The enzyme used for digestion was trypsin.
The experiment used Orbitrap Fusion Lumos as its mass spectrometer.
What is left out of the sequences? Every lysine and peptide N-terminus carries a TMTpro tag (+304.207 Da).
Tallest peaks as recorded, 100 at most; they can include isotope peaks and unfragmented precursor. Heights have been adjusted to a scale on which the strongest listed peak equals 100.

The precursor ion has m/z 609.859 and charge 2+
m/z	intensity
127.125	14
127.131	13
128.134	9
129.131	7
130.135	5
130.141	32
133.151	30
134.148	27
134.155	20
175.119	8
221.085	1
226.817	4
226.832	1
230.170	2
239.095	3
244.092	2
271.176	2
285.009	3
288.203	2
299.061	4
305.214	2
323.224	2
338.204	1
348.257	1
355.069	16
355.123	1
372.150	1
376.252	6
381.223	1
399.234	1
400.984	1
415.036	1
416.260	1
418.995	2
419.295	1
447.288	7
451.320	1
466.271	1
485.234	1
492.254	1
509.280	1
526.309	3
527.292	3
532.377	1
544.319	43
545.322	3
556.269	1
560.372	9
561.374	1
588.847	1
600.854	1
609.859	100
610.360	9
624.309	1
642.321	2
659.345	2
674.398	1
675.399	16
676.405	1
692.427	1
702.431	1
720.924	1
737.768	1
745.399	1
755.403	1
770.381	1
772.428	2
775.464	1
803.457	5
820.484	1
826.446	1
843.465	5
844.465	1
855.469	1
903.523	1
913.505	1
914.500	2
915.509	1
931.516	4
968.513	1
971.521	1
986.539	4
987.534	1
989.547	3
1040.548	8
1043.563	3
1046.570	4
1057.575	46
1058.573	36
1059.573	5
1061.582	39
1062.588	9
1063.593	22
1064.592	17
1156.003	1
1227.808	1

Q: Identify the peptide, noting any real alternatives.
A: AAIDQQLR [confident]

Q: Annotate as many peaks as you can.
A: reporter ion (127.125) | reporter ion (127.131) | reporter ion (128.134) | reporter ion (129.131) | reporter ion (130.135) | reporter ion (130.141) | reporter ion (133.151) | reporter ion (134.148) | reporter ion (134.155) | y1 (175.119) | y2-NH3 (271.176) | y2 (288.203) | whole tag (305.214) | a1 (348.257) | internal DQQ (372.150) | b1 (376.252) | y3-NH3 (399.234) | y3 (416.260) | a2 (419.295) | b2 (447.288) | internal IDQQ (485.234) | y4-H2O (526.309) | y4-NH3 (527.292) | a3 (532.377) | y4 (544.319) | y4 isotope (545.322) | b3 (560.372) | b3 isotope (561.374) | p-H2O 2+ (600.854) | p 2+ (609.859) | p 2+ isotope (610.360) | y5-NH3 (642.321) | y5 (659.345) | b4 (675.399) | b4 isotope (676.405) | y6-NH3 (755.403) | y6 (772.428) | a5 (775.464) | b5 (803.457) | y7-NH3 (826.446) | y7 (843.465) | y7 isotope (844.465) | a6 (903.523) | b6-H2O (913.505) | b6 (931.516)

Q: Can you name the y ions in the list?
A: y1, y2, y3, y4, y5, y6 and y7.